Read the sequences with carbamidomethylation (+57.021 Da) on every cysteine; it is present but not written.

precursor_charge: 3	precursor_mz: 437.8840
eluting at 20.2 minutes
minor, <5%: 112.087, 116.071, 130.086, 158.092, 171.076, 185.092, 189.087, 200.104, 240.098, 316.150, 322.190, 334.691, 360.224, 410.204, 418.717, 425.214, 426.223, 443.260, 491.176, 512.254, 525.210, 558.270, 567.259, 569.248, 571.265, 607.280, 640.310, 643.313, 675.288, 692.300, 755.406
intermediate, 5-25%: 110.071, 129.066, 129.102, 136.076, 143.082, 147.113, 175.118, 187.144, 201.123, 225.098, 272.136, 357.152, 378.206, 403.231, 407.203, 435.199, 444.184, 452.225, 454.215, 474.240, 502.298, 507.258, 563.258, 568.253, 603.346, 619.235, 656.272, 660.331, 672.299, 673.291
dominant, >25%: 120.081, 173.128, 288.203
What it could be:
1) RDYQELM(ox)NVK (very likely)
PTMs: oxidation on M7 | Formula: C55H90N16O19S | Mass error: +1.0 ppm | Matched intensity: 18% | Cleavages seen: 7 of 9 | Residues whose order the peaks leave open: R1-D2, N8-V9
What each peak is: y1 147.113, y3 360.224, y4 507.258, b2 272.136, b3 435.199, b4 563.258, b5 692.300, y1-H2O 129.102, y1-NH3 130.086, y4-CH4SO 443.260, a3 407.203, immonium R-NH3 112.087, immonium Y 136.076

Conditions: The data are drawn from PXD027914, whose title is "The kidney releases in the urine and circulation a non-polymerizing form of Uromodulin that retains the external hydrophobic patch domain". Sample origin: Homo sapiens. Enzyme used for proteolysis: trypsin. The experiment used HCD for fragmentation.